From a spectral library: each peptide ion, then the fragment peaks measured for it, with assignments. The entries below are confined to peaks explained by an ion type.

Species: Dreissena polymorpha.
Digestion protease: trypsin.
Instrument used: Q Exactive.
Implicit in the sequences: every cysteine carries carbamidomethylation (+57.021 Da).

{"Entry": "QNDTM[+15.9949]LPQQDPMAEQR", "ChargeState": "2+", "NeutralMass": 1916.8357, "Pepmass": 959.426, "peaks": [[175.119, 9.88, "y1"], [226.082, 3.76, "b2-17"], [226.119, 3.80, "int(PQ)"], [303.175, 13.10, "y2"], [340.124, 6.86, "b3-18"], [354.177, 2.63, "int(PQQ)"], [358.138, 2.82, "b3"], [432.218, 3.10, "y3"], [442.157, 9.34, "b4-17"], [459.184, 2.37, "b4"], [469.204, 4.28, "int(PQQD)"], [503.251, 3.31, "y4"], [588.207, 3.44, "b5-18"], [589.189, 10.07, "b5-17"], [606.219, 2.93, "b5"], [701.290, 2.90, "b6-18"], [731.349, 86.28, "y6"], [846.378, 9.41, "y7"], [950.424, 4.49, "prec-18^2"], [974.444, 2.53, "y8"], [1102.503, 4.00, "y9"], [1182.526, 3.47, "y10-17"], [1199.546, 100.00, "y10"], [1312.631, 10.02, "y11"], [1560.700, 2.77, "y13"]]}
Confidence: firm